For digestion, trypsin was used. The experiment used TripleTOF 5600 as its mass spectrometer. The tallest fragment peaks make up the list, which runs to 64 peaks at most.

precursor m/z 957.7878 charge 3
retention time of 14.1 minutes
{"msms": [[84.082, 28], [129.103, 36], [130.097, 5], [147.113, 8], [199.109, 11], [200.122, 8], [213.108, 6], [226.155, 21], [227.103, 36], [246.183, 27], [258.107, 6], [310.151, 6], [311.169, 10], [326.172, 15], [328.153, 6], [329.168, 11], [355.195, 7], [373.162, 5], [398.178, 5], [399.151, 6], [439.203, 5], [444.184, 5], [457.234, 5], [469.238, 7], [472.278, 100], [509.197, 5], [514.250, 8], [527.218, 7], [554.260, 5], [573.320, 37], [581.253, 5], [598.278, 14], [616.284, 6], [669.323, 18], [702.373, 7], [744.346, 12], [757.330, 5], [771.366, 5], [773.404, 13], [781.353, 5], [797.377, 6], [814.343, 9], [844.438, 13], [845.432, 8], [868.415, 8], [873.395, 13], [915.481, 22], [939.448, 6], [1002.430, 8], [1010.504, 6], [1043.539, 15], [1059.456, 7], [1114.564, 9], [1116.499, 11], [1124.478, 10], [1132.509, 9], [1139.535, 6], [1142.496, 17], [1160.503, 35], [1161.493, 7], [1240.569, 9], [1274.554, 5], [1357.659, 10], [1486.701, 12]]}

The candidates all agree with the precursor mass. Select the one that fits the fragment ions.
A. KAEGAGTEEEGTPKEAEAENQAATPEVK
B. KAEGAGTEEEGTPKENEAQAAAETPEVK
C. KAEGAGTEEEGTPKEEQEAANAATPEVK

Candidate B.

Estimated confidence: 99%
Explained peaks:
147.113,y1
246.183,y2
472.278,y4
573.320,y5
702.373,y6
773.404,y7
844.438,y8
915.481,y9
1043.539,y10
1114.564,y11
1357.659,y13
1486.701,y14
457.234,b5
744.346,b8
873.395,b9
1002.430,b10
1059.456,b11
1160.503,b12
129.103,y1-18
311.169,b3-18
598.278,b7-17
1142.496,b12-18
1240.569,b25-17^2
1132.509,a12
199.109,internal TP
226.155,internal PK
227.103,internal PE
258.107,internal AEG
326.172,internal PEV
328.153,internal ETP
355.195,internal PKE
469.238,internal PKEN
669.323,internal PKENEA
84.082,immonium K-17